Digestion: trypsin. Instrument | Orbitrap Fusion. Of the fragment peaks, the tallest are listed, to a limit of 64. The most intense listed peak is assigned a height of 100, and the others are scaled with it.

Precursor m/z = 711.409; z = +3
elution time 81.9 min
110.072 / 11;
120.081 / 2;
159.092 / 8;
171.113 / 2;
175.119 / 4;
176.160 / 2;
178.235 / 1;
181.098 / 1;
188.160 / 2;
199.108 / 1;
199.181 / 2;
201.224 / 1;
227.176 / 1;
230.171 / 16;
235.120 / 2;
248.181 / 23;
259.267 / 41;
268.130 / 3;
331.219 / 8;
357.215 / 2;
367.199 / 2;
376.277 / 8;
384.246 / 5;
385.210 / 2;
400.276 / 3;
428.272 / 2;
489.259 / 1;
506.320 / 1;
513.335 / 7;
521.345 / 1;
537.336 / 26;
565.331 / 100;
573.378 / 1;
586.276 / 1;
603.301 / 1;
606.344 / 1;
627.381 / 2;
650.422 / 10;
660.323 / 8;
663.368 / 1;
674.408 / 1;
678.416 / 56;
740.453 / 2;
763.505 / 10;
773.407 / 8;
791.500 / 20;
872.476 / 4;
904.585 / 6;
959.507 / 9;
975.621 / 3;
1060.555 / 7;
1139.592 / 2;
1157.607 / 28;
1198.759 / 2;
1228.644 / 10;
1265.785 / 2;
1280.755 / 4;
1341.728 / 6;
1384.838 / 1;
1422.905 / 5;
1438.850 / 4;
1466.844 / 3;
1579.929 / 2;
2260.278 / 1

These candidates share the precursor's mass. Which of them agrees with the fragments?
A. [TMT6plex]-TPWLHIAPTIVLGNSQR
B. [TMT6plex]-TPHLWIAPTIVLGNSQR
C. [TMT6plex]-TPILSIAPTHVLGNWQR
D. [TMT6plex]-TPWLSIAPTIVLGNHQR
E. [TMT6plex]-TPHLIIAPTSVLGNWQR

Choice E ([TMT6plex]-TPHLIIAPTSVLGNWQR). Count the b and y ions that match: 3 for A, 5 for B, 8 for C, 3 for D and 18 for E.

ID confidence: secure
Matched peaks: 565.33 (b3+), 678.42 (b4+), 1157.61 (y10+), 537.34 (a3+), 791.50 (b5+), 230.17 (tag ion), 110.07 (immonium H), 1228.64 (y11+), 763.51 (a5+), 650.42 (a4+), 959.51 (y8+), 660.32 (y5+), 331.22 (b1+), 773.41 (y6+), 159.09 (immonium W), 1060.56 (y9+), 904.59 (b6+), 1341.73 (y12+), 175.12 (y1+), 872.48 (y7+), 975.62 (b7+), 400.28 (a2+), 235.12 (PH internal), 428.27 (b2+), 171.11 (LG internal), 1139.59 (y10-H2O+), 199.18 (LI-CO internal), 357.22 (SVLG internal), 385.21 (PTSV internal), 586.28 (y4-NH3+), 227.18 (LI internal), 489.26 (y3+), 199.11 (PT internal), 181.10 (PT-H2O internal), 603.30 (y4+)